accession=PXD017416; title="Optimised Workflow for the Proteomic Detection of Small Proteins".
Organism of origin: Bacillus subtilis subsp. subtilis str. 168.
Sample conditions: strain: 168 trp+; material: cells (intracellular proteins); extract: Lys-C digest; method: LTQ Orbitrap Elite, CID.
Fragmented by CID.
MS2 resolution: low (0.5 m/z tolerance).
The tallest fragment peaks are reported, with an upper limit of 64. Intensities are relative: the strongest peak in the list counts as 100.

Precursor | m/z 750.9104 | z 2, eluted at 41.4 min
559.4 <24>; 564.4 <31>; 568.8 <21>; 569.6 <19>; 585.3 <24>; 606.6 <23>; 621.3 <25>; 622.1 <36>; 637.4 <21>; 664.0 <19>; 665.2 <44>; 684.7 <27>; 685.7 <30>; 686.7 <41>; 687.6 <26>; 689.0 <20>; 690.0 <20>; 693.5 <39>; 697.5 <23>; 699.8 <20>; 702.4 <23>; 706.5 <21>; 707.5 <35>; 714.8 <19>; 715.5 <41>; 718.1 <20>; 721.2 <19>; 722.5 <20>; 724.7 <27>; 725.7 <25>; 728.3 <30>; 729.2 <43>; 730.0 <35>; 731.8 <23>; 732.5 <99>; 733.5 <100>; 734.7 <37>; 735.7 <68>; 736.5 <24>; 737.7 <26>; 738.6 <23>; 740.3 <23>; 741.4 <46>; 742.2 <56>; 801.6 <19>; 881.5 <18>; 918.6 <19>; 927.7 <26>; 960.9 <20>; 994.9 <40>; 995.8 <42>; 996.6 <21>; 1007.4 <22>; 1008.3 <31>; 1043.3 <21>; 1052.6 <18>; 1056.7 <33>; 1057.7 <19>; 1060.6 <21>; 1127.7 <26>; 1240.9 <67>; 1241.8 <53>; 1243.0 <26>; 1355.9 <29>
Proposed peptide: PFQADRVLEAINK (0.99)
PTMs: none | Calculated monoisotopic mass: 1499.8096 Da | Error: -2.3 ppm | Share of listed intensity explained: 18% | Backbone bonds with an ion: 6 of 12 | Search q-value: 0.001 | Protein: Chemotaxis protein CheY (cheY, P24072) | Neutral mass: 1499.806 Da
Identified fragments:
b(5) 559.4
b(6)-H2O 697.5
b(6) 715.5
precursor-H2O++ 742.2
b(8) 927.7
b(9) 1056.7
b(10) 1127.7
b(11) 1240.9
b(11) iso1 1241.8